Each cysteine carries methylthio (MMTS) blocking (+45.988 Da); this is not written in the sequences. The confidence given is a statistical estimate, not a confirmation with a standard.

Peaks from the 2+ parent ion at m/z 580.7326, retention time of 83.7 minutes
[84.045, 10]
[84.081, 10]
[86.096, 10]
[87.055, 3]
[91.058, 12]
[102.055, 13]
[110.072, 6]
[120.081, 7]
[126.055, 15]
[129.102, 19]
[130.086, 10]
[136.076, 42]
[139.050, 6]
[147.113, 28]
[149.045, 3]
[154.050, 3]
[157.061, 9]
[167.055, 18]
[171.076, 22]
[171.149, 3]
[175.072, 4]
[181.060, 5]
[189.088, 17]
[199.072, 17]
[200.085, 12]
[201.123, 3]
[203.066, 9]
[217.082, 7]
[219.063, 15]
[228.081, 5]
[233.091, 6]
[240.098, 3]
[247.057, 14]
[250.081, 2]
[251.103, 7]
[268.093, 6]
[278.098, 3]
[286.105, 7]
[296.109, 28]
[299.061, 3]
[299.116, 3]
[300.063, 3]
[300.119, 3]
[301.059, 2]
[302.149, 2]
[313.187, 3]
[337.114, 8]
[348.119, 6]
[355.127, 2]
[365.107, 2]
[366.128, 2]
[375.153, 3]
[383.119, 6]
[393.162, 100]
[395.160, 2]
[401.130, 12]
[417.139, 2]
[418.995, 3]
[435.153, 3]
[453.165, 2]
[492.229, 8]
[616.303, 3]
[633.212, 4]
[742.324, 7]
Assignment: ESSDYSVPCK
Estimated confidence: almost certain, 99%
Alternatives: nothing close
Modified residues: only the fixed ones; Calculated mass: 1159.4526 Da; Precursor error: -1.6 ppm; Bond coverage: 6 of 9; Protein's organism: Homo sapiens; Precursor neutral mass: 1159.451 Da; Residues the ladder does not order: E1-S2, S3-D4, Y5-S6
Fragment assignments:
[84.045, 10] Imm-E-H2O
[84.081, 10] Imm-K-NH3
[86.096, 10] n/a
[87.055, 3] n/a
[91.058, 12] n/a
[102.055, 13] a1
[110.072, 6] n/a
[120.081, 7] n/a
[126.055, 15] n/a
[129.102, 19] y1-H2O
[130.086, 10] y1-NH3
[136.076, 42] Imm-Y
[139.050, 6] n/a
[147.113, 28] y1
[149.045, 3] n/a
[154.050, 3] n/a
[157.061, 9] int. SS-H2O
[167.055, 18] n/a
[171.076, 22] n/a
[171.149, 3] n/a
[175.072, 4] int. SS
[181.060, 5] n/a
[189.088, 17] a2
[199.072, 17] b2-H2O
[200.085, 12] n/a
[201.123, 3] n/a
[203.066, 9] int. SD
[217.082, 7] b2
[219.063, 15] int. PC-CO
[228.081, 5] n/a
[233.091, 6] int. YS-H2O
[240.098, 3] n/a
[247.057, 14] int. PC
[250.081, 2] n/a
[251.103, 7] int. YS
[268.093, 6] n/a
[278.098, 3] y2-H2O
[286.105, 7] b3-H2O
[296.109, 28] y2
[299.061, 3] n/a
[299.116, 3] n/a
[300.063, 3] n/a
[300.119, 3] n/a
[301.059, 2] n/a
[302.149, 2] n/a
[313.187, 3] n/a
[337.114, 8] n/a
[348.119, 6] int. SDY-H2O
[355.127, 2] n/a
[365.107, 2] n/a
[366.128, 2] int. SDY
[375.153, 3] y3-H2O
[383.119, 6] n/a
[393.162, 100] y3
[395.160, 2] n/a
[401.130, 12] b4-H2O
[417.139, 2] n/a
[418.995, 3] n/a
[435.153, 3] n/a
[453.165, 2] n/a
[492.229, 8] y4
[616.303, 3] n/a
[633.212, 4] n/a
[742.324, 7] y6

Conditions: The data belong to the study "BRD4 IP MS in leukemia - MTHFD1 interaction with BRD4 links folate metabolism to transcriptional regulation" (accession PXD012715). Sample from Homo sapiens. Proteolysis: trypsin. Recorded with HCD fragmentation (instrument: Q Exactive).